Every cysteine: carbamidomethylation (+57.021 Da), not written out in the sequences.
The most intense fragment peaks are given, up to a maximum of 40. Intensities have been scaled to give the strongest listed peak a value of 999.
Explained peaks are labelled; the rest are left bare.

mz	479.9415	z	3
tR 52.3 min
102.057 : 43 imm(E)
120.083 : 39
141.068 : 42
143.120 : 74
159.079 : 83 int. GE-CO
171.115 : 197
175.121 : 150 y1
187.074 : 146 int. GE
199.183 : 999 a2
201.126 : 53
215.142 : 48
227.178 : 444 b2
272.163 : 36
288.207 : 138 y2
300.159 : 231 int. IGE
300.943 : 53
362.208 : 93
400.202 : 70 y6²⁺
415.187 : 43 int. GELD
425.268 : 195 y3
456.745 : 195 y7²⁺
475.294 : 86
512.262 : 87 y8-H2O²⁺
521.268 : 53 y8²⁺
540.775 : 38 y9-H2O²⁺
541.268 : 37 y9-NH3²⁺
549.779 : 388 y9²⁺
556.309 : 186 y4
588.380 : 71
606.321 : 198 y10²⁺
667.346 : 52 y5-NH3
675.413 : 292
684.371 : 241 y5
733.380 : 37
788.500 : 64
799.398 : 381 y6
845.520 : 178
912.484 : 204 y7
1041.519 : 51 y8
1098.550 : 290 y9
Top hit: ILIGELDQMHLR
Probability correct: 99%
Modifications: none
Monoisotopic mass: 1436.7810 Da
Mass error: +15.1 ppm
Intensity explained: 78%
Cleavages seen: 10 of 11
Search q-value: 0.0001
Residues the ladder does not order: none
Probable second peptide in the scan: LGISLLGTGK (2+, m/z 479.81): b2 171.115, y4 362.208, y5 475.294, y6 588.380, y7 675.413, y8 788.500, y9 845.520

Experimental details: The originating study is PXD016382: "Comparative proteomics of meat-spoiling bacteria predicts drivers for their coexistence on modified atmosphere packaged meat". The sample: material: bacterial cells; medium: meat simulation medium; time: exponential growth phase. Protease used: trypsin. Mass spectrometer: Q Exactive HF-X. Fragmentation method: HCD.